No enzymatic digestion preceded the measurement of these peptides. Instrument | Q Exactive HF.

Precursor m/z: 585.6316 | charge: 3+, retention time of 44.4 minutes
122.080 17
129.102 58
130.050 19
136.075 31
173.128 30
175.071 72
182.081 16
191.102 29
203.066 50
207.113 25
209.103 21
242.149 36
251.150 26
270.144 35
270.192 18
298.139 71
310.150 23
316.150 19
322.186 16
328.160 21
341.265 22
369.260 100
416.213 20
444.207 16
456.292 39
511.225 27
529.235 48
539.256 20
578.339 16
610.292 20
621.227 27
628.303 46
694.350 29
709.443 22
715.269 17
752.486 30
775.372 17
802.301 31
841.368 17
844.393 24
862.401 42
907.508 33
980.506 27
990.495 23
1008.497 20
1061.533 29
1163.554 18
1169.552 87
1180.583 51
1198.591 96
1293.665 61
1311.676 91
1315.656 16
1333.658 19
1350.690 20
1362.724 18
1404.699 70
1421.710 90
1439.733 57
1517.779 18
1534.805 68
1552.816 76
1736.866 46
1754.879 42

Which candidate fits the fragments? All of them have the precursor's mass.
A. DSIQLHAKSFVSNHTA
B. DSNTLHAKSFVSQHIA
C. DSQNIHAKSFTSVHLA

Pick A, DSIQLHAKSFVSNHTA.

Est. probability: 99%
Explained peaks:
175.07	a2
191.10	y2
203.07	b2
209.10	int HA
242.15	int IQ
251.15	int LH
298.14	b3-H2O
310.15	y3-H2O
316.15	b3
322.19	int LHA
328.16	y3
416.21	a4
444.21	b4
511.23	y5-H2O
529.24	y5
610.29	y6-H2O
628.30	y6
694.35	b6
775.37	y7
844.39	y8-H2O
862.40	y8
980.51	b9
990.50	y9
1061.53	y10
1180.58	y11-H2O
1198.59	y11
1293.67	y12-H2O
1311.68	y12
1439.73	y13
1534.81	y14-H2O
1552.82	y14
1754.88	parent